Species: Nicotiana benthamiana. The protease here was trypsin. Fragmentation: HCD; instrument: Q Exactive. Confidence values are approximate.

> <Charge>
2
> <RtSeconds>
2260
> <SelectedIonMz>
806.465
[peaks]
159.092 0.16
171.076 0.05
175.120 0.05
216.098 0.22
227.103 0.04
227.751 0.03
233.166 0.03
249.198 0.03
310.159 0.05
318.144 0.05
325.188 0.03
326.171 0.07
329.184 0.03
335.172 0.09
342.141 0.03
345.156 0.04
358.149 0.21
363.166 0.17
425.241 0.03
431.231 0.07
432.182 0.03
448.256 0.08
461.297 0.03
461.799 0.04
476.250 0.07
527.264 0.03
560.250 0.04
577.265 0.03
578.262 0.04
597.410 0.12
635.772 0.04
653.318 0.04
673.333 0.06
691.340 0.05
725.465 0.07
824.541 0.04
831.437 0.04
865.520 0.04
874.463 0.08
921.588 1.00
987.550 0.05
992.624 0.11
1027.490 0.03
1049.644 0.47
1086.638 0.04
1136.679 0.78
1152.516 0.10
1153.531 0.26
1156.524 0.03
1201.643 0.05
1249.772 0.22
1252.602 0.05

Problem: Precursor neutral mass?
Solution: 1610.915 Da; that is (m/z − 1.00728) times 2.

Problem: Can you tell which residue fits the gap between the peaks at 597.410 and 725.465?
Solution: Difference 128.055, in line with glutamine (Q) (residue mass 128.059).

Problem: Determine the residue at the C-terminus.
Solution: Arginine, written R.

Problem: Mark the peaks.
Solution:
mz,ion
175.120,y1
216.098,b3
325.188,int(PVQ)
329.184,int(LSGA)
335.172,a4
345.156,b4-18
363.166,b4
448.256,a5
461.297,y8^2+
476.250,b5
597.410,y5
673.333,b8-18
691.340,b8
725.465,y6
824.541,y7
921.588,y8
992.624,y9
1049.644,y10
1136.679,y11
1249.772,y12

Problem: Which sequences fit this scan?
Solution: SGAFLSGAPVQPVILR (prob. 0.99)